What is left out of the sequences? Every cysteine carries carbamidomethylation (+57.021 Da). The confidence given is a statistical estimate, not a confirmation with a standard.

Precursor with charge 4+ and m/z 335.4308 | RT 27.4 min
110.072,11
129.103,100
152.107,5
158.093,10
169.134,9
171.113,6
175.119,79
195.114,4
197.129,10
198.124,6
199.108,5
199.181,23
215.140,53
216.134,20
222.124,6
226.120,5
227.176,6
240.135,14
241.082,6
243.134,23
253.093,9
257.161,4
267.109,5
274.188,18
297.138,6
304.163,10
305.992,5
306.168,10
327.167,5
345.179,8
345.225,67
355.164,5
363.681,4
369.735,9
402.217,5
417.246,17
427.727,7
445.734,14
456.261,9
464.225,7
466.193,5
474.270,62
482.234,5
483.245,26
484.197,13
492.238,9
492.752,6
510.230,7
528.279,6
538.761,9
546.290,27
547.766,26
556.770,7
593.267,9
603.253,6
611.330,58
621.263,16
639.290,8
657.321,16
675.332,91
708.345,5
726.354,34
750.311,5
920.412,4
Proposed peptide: LLEEKDHEAVR
Probability correct: 99%
PTMs: none
Molecular formula: C57H95N17O20
Monoisotopic mass: 1337.6939 Da
Precursor mass error: +0.1 ppm
Share of listed intensity explained: 53%
Cleavages seen: 8 of 10
Protein: ADP-ribosylation factor-like protein 15 (ARL15, Q9NXU5)
Residues: 193-203
Neutral mass: 1337.694 Da
Matched peaks:
175.119	y1
345.225	y3
474.270	y4
611.330	y5
215.140	LE-CO internal
726.354	y6
547.766	y9-H2O^2+
483.245	y8-H2O^2+
199.181	a2
243.134	LE internal
274.188	y2
110.072	H immonium
306.168	y5^2+
158.093	y1-NH3
456.261	y4-H2O
253.093	DH internal
510.230	EKDH internal
556.770	y9^2+
427.727	y7^2+
171.113	AV internal
227.176	b2
355.164	y6-NH3^2+
708.345	y6-H2O
267.109	HE internal
257.161	y2-NH3
363.681	y6^2+

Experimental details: The biological source of the sample is Homo sapiens. Acquired with HCD fragmentation.